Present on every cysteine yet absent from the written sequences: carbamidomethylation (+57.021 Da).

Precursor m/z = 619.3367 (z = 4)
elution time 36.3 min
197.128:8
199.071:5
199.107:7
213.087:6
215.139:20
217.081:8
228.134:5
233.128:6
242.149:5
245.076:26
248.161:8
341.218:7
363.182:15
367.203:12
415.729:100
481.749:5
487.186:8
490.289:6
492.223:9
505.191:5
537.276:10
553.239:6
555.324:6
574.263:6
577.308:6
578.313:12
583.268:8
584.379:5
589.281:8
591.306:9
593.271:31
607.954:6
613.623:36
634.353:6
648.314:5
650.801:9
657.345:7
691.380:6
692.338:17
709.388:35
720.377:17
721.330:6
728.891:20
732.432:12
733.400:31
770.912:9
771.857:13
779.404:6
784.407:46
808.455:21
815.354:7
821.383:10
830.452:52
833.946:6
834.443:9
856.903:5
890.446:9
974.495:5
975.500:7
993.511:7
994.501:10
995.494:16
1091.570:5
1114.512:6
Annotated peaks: {"341.218": "b4", "634.353": "b12++", "691.380": "y6-H2O", "709.388": "y6", "720.377": "b14++", "784.407": "b15++", "808.455": "y7", "833.946": "b16++", "834.443": "b16++ M+1"}
Possible sequences:
1. LGVAIKDDRDIAGDQVVGTYQIK - fairly confident, 90%
Mods: none
Theoretical neutral mass: 2473.3177 Da
Precursor error: +0.0 ppm
Intensity explained: 18%
Backbone bonds with an ion: 6 of 22

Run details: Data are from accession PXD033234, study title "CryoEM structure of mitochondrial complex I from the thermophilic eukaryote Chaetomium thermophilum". The specimen is from Thermochaetoides thermophila. The peptides result from digestion with trypsin. The measurements used Orbitrap Fusion Lumos as the mass spectrometer and HCD for fragmentation.